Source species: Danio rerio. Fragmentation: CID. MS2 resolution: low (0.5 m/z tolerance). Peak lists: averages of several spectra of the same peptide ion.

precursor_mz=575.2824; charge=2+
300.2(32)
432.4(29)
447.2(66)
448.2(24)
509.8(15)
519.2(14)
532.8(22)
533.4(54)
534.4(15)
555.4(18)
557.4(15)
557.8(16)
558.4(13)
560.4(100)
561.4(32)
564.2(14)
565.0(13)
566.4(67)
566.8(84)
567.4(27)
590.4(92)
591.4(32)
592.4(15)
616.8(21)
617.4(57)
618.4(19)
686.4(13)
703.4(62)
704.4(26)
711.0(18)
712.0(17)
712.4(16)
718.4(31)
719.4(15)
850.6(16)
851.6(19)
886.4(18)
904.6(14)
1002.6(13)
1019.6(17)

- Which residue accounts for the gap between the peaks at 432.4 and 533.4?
  The match is threonine (T): gap 101.0, residue mass 101.0.

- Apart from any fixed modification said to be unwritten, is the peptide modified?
  Yes, list acetylation on the N-terminus.

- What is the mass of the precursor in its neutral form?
  Neutral mass: 1148.550 Da; formula: (m/z − 1.00728) × 2.

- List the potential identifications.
  [Acetyl]-ADAFIGTWNL
Match probability: 0.99

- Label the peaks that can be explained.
  560.4: b5 | 590.4: y5 | 566.4: p-H2O(2+) | 447.2: b4 | 703.4: y6 | 617.4: b6 | 533.4: y4 | 561.4: b5+i | 300.2: b3 | 591.4: y5+i | 718.4: b7 | 432.4: y3 | 704.4: y6+i | 448.2: b4+i | 618.4: b6+i | 886.4: b8-H2O | 1019.6: y9-NH3 | 850.6: y7 | 719.4: b7+i | 534.4: y4+i | 904.6: b8 or y8-NH3 | 686.4: y6-NH3

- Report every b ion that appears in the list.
  b3, b4, b5, b6 and b7.

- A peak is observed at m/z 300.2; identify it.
  m/z 300.2 is assigned as b3, that is, the first 3 residues (ADA), charge 1+.

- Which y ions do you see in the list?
  y3, y4, y5, y6 and y7.

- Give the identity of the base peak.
  That peak, m/z 560.4, is b5: the first 5 residues (ADAFI), charge 1+.